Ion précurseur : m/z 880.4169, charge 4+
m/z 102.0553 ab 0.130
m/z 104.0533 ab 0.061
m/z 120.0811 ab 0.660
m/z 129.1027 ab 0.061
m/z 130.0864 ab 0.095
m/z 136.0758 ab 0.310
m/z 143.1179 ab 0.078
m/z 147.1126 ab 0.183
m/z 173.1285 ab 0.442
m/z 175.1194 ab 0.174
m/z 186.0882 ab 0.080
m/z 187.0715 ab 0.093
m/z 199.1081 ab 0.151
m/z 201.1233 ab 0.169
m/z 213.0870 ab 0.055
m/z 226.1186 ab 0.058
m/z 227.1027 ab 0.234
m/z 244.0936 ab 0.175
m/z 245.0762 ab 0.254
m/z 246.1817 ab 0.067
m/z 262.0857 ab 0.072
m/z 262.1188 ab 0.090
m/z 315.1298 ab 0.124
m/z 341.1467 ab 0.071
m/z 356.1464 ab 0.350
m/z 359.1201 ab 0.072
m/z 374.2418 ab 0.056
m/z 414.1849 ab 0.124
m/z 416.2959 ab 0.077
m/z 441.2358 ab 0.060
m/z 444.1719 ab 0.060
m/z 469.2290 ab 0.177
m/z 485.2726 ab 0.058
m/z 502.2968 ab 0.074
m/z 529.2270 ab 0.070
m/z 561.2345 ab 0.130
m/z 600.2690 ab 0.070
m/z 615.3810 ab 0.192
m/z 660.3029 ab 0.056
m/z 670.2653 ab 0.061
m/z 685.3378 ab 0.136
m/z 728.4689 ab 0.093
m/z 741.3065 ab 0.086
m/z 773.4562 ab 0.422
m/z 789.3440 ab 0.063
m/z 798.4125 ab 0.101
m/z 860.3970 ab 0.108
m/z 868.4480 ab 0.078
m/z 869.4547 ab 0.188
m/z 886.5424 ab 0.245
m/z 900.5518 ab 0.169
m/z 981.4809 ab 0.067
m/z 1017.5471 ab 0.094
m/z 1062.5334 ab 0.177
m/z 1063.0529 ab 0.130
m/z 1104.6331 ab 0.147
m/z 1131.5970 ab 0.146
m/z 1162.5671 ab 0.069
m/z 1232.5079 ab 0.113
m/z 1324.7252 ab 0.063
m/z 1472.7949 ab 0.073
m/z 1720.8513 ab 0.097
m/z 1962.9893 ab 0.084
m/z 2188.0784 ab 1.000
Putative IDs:
1) DAINM[+15.9949]VEAGADEVPEEIMLEAIM[+15.9949]FGHEEIKR	very likely
2) DAINM[+15.9949]VEAGADEVPEEIM[+15.9949]LEAIMFGHEEIKR	long shot
The site of the modification is ambiguous.
Chemical formula: C150H240N38O53S3 | Monoisotopic mass: 3517.6415 Da | Mass error: -0.9 ppm | Matched intensity: 37% | Bond coverage: 9 of 30 | Organism: Bacillus subtilis | Observed mass: 3517.638 Da | Order not shown by the fragments: D1-A2, I3-M5, A8-E12, P14-I22, M23-E28, I29-K30
Fragment matches under the best match: 102.0553 -> Imm-E | 104.0533 -> Imm-M | 120.0811 -> Imm-F | 175.1194 -> y1 | 187.0715 -> b2 | 244.0936 -> GAD internal | 315.1298 -> AGAD internal | 356.1464 -> PEE internal | 416.2959 -> y3 | 469.2290 -> PEEI internal | 561.2345 -> b5 | 600.2690 -> PEEIM internal | 660.3029 -> b6 | 789.3440 -> b7 | 1162.5671 -> y9 | 1232.5079 -> b12 | 2188.0784 -> y18

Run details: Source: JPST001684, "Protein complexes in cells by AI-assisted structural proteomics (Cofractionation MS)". The biological source of the sample is Bacillus subtilis subsp. subtilis str. 168. Digest: trypsin. Spectra from Q Exactive.